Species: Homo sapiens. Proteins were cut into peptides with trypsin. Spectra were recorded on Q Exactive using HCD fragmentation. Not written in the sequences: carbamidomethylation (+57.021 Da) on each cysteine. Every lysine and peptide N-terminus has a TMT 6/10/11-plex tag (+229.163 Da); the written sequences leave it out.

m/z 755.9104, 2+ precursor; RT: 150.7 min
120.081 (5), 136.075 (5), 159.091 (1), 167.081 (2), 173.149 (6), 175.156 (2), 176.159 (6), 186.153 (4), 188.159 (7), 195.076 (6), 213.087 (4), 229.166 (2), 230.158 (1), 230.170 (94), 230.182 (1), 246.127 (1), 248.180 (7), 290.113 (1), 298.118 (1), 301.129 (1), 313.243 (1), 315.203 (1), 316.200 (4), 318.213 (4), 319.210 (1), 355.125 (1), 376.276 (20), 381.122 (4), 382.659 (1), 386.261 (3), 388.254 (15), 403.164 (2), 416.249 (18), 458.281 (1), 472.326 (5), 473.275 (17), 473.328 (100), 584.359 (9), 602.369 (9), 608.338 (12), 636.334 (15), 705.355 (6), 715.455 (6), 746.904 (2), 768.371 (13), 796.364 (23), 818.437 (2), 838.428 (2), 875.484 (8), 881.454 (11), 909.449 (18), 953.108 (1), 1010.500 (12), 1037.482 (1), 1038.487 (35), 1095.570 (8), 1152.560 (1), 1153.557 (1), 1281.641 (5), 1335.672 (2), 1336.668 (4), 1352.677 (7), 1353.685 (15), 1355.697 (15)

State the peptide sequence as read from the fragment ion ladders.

A precursor at m/z 755.9104 with charge 2+ means a neutral mass of 1509.806 Da.

y ions, from the C-terminus, starting at water plus a proton (19.018):
y1 376.276: +357.258 = K(+229.16)
y2 473.328: +97.052 = P
y3 602.369: +129.041 = E
y4 715.455: +113.086 = L/I
y5 875.484: +160.029 = C(+57.02)
y7 1095.570: +220.086 = a gap (could be G + Y, in either order)
From the last y ion to the intact peptide (MH+): 415.24 = W with the terminal +229.16

Series: b; read from: N-terminus; start: a proton (1.007):
b1 416.249: +415.242 = W with the terminal +229.16
b2 473.275: +57.026 = G
b3 636.334: +163.059 = Y
b4 796.364: +160.030 = C(+57.02)
b5 909.449: +113.085 = L/I
b6 1038.487: +129.038 = E
Remainder from the last b ion to MH+ minus water: 454.32 = a gap (could be K(+229.16) + P, in either order)

The sequence assigned to this spectrum is WGYCLEPK, and its computed mass is 1509.806 Da. The mass differences alone cannot distinguish L from I.

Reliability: confident
Peak assignments:
- 136.075: immonium Y
- 159.091: immonium W
- 230.170: intact tag
- 376.276: y1
- 381.122: int(GYC)
- 388.254: a1
- 403.164: int(CLE)
- 416.249: b1
- 473.275: b2
- 473.328: y2
- 584.359: y3-H2O
- 602.369: y3
- 608.338: a3
- 636.334: b3
- 715.455: y4
- 746.904: parent-H2O 2+
- 768.371: a4
- 796.364: b4
- 875.484: y5
- 881.454: a5
- 909.449: b5
- 1010.500: a6
- 1038.487: b6
- 1095.570: y7